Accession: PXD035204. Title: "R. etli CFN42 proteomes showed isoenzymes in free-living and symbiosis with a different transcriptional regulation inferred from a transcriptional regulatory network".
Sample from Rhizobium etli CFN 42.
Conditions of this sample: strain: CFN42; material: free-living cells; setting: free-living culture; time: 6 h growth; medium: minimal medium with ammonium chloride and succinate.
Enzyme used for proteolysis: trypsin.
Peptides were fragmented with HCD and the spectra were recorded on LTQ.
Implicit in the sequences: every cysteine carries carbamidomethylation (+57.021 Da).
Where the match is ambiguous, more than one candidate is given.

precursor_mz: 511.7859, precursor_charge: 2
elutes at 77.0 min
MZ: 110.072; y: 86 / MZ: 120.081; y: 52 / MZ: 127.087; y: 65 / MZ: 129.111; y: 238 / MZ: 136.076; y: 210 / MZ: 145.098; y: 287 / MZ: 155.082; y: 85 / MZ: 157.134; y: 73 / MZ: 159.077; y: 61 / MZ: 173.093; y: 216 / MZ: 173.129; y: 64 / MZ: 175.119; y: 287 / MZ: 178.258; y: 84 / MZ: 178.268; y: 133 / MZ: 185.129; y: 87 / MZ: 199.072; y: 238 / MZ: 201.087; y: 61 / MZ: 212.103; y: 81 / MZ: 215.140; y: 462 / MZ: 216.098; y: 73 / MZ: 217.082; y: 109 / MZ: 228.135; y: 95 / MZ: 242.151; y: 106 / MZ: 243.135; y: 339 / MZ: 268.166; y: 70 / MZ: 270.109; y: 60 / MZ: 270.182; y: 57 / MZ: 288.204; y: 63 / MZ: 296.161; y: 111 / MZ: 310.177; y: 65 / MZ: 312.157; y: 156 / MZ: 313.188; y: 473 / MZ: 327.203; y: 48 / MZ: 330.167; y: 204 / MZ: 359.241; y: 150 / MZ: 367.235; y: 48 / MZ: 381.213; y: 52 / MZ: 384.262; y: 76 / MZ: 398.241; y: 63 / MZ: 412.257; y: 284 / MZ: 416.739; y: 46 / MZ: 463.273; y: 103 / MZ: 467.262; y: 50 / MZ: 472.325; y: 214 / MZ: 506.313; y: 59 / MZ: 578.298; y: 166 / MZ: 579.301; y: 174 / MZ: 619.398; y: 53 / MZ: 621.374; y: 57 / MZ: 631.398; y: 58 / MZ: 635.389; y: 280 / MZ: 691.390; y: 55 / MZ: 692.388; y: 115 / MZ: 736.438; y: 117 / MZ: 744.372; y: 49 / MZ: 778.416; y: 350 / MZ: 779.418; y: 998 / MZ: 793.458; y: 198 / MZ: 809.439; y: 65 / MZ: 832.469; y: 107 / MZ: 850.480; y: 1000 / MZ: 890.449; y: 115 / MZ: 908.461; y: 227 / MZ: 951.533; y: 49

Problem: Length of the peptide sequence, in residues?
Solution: Peptide length = 10 residues.

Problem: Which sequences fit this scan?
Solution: ATGGTYLALR
How sure: almost certain

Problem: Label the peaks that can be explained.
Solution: 850.480 = y8 | 145.098 = a2 | 175.119 = y1 | 635.389 = y5 | 173.093 = b2 | 472.325 = y4 | 136.076 = immonium Y | 793.458 = y7 | 359.241 = y3 | 736.438 = y6 | 832.469 = y8-H2O | 155.082 = b2-H2O | 212.103 = b3-H2O | 216.098 = internal-TGG | 288.204 = y2 | 467.262 = y9-H2O^2+ | 951.533 = y9 | 416.739 = y8-H2O^2+

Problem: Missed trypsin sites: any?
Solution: No missed cleavages.

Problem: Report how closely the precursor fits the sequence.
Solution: Computed m/z 511.7851, giving +1.6 ppm error.

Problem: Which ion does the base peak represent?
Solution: It is y8 at m/z 850.480: the last 8 residues (GGTYLALR), charge 1+.